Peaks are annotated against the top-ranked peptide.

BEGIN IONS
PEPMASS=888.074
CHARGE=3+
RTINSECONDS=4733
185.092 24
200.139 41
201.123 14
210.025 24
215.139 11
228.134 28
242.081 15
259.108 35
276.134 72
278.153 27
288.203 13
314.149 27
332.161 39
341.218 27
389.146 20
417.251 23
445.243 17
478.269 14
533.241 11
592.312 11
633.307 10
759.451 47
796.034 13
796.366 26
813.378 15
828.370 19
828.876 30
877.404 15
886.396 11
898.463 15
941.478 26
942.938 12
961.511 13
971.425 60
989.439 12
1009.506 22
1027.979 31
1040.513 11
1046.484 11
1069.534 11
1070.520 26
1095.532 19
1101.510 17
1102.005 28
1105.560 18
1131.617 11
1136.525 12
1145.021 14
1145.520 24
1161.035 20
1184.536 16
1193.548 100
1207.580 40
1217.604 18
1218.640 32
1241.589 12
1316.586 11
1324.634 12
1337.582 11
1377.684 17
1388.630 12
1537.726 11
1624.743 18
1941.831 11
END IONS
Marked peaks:
int. PS	185.092
int. SI	201.123
b2-NH3	259.108
b2	276.134
y2	278.153
int. PSF-H2O	314.149
int. PSF	332.161
int. PSFL	445.243
y4	478.269
y5	592.312
int. PSFLGM	633.307
y21^3	796.034
b14^2	796.366
y15^2	877.404
y8	941.478
y17^2	971.425
y18^2	1027.979
y9	1070.520
y19^2	1101.510
y19^2 13C	1102.005
y20^2	1145.021
y20^2 13C	1145.520
y21-H2O^2	1184.536
y21^2	1193.548
y10	1207.580
y12	1377.684
y13	1537.726
y14	1624.743
y17	1941.831
ID: FQPSFLGMESC(cam)GIHETTFNSIMK with an M+1 precursor
Confidence in the match: 90%
Intensity explained: 55%
Bonds covered: 15 of 22
Precursor neutral mass: 2661.200 Da (M+1 peak)

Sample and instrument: The biological source of the sample is Homo sapiens. The sample: material: lung tissue; clinical group: lung adenocarcinoma tumor; method: nanoLC-MS/MS, Q Exactive Plus, data-dependent, label-free. Method used for fragmentation: HCD.